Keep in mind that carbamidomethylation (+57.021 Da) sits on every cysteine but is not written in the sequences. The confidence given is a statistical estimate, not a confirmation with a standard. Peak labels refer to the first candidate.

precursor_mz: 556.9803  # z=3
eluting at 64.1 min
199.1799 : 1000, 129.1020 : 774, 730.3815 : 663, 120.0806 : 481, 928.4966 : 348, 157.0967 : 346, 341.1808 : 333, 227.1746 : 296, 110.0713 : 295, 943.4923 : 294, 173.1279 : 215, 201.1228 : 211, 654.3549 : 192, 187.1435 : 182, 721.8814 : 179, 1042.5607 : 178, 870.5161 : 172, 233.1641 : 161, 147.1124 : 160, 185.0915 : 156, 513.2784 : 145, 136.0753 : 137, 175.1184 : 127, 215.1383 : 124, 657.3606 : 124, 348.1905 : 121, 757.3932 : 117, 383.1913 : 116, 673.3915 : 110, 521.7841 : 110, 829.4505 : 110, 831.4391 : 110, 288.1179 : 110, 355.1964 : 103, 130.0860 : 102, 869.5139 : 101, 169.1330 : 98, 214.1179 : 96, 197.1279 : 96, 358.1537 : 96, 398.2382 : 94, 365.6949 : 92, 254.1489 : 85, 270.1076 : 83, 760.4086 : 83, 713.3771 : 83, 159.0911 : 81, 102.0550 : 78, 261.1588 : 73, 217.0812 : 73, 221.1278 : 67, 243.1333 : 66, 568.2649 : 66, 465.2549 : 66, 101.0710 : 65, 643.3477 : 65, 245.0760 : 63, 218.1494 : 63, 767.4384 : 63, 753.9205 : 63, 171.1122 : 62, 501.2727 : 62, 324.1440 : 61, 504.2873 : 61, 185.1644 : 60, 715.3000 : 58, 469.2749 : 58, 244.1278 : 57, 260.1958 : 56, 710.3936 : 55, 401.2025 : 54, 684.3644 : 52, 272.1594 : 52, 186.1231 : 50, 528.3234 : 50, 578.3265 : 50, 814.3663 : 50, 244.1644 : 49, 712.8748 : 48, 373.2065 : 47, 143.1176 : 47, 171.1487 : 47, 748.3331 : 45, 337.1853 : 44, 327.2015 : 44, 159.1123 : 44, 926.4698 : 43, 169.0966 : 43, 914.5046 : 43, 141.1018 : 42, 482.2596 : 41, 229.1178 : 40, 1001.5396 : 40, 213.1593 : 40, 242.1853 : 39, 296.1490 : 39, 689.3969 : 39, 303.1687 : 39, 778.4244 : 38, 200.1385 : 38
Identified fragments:
175.1184 y1 +R
504.2873 y4 +KNS
730.3815 y6 +PE
365.6949 y6^2+
829.4505 y7 +V
943.4923 y8 +N
1042.5607 y9 +V
521.7841 y9^2+
578.3265 y10^2+ +I
657.3606 y12^2+ +GT
721.8814 y13^2+ +E
778.4244 y14^2+ +L
227.1746 b2 +LL
926.4698 y8-NH3
712.8748 y13-H2O^2+
199.1799 a2
254.1489 internal GTI-H2O
270.1076 internal EGT-H2O
272.1594 internal GTI
288.1179 internal EGT
327.2015 internal IVN
337.1853 internal PEK-H2O
355.1964 internal PEK
401.2025 internal LEGT
102.0550 E immonium
713.3771 y13-H2O^2+ 13C
Top candidate: LLEGTIVNVPEKNSR
Certainty: 99%
Other contenders: none in contention
Modifications: none
Molecular formula: C72H125N21O24
Calculated monoisotopic mass: 1667.9206 Da
Bonds covered: 10 of 14
Protein match: ATP-dependent clpX-like chaperone, mitochondrial (CLPX, O76031)
Position in protein: 387-401
Observed mass: 1667.919 Da
Stretches of unproven order: G4-T5, P10-E11, K12-S14

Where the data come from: Species of origin: Homo sapiens. Sample conditions: method: strong cation exchange fractionation; extract: strong cation exchange peptide fraction; fraction: SCX fraction X. Enzyme: trypsin. MS/MS fragmentation: HCD.